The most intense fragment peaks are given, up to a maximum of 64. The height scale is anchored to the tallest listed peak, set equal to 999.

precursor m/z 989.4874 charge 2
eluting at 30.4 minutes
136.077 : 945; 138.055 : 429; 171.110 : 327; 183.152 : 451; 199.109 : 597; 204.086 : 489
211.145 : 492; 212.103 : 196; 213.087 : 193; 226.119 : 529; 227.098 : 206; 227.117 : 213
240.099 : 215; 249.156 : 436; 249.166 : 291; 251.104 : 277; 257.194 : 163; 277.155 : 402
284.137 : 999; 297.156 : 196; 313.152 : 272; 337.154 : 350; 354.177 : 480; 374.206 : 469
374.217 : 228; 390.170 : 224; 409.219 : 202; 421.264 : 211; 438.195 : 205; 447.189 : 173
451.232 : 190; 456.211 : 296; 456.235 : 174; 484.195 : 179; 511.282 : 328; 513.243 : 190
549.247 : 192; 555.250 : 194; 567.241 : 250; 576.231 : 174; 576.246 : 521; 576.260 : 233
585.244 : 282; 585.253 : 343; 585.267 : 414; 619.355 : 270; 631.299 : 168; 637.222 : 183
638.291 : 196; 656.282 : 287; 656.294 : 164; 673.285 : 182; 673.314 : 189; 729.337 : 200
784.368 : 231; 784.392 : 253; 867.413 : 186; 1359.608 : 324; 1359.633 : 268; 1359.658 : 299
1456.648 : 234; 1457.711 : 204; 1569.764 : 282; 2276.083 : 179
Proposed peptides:
1) TPEGAEAKPWYEPIYLGG	fairly confident, 90%
Mass error: +4.2 ppm; Intensity explained: 31%; Cleavages seen: 7 of 17; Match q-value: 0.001; Protein: Tumor necrosis factor (TNF, P01375); Taxon: Homo sapiens; Observed mass: 1976.960 Da; Order not fixed by the main ion series: T1-P2, E3-A5, P9-E12, P13-I14, Y15-G18
Identified fragments: 136.08 (imm(Y)), 171.11 (a2), 199.11 (b2), 374.21 (int PIY), 390.17 (int YEP), 409.22 (y4), 438.20 (b5-H2O), 456.21 (b5), 555.25 (int PEGAEA), 567.24 (b6-H2O), 576.25 (int PWYE), 585.25 (b6), 619.36 (y6), 638.29 (b7-H2O), 656.29 (b7), 784.39 (b8), 1359.63 (b12), 1569.76 (b14)

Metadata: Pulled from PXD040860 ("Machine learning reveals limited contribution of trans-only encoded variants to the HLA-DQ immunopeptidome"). Derived from Homo sapiens. Experimental condition: run type: fraction series; strain: IHW09004; material: HLA-homozygous B lymphoblastoid cells; medium: RPMI with 15% fetal bovine serum and sodium pyruvate; extract: HLA-DQ-bound peptides (SPVL3 antibody affinity eluate); fraction: RP-HPLC fraction 24. Enzyme field: none; sample not digested. Analysis was carried out on TripleTOF 5600.